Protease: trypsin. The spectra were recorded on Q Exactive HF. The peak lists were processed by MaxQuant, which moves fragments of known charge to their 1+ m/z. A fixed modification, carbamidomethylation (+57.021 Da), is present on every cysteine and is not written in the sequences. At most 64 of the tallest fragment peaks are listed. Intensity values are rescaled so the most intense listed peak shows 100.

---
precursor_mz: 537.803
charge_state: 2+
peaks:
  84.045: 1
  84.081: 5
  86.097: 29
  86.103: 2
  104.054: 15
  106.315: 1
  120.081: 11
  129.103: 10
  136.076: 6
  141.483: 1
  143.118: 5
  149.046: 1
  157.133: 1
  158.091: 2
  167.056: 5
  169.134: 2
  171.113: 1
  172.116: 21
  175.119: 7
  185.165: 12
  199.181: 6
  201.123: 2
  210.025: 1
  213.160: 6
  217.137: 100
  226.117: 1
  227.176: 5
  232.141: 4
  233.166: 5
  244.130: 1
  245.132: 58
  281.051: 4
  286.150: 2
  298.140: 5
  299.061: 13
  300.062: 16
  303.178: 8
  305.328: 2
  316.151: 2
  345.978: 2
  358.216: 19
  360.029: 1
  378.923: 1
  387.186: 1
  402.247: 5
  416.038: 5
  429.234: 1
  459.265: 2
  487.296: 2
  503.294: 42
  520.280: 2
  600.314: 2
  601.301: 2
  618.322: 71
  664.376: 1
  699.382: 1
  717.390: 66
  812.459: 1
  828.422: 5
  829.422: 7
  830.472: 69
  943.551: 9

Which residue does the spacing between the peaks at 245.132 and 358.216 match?
Observed difference: 113.084. Matching residue: leucine or isoleucine (L/I). Residue mass: 113.084.

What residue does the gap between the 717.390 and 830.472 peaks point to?
Gap of 113.082 observed, consistent with residue mass 113.084 for leucine or isoleucine (L/I).

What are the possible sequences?
  MLLVDTVAGR (99%)

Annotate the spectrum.
86.097  Imm-L/I
104.054  Imm-M
143.118  internal VA-CO
158.091  y1-NH3
171.113  internal VA
175.119  y1
185.165  internal LV-CO
199.181  internal LL-CO
201.123  internal TV
213.160  internal LV
217.137  a2
227.176  internal LL
232.141  y2
245.132  b2
286.150  y3-NH3
298.140  internal VDT-H2O
303.178  y3
316.151  internal VDT
358.216  b3
387.186  internal DTVA
402.247  y4
429.234  internal LVDT
503.294  y5
600.314  y6-H2O
618.322  y6
699.382  y7-H2O
717.390  y7
812.459  y8-H2O
830.472  y8
943.551  y9

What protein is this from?
Glutamate synthase [NADH] (VDGE_06784, A0A444S7W0), residues 457 to 466 (not unique: other genes encoding it, 1).

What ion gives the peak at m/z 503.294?
The ion observed at m/z 503.294 is y5. It represents the last 5 residues (TVAGR), charge 1+.

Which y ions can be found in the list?
y1, y2, y3, y4, y5, y6, y7, y8 and y9.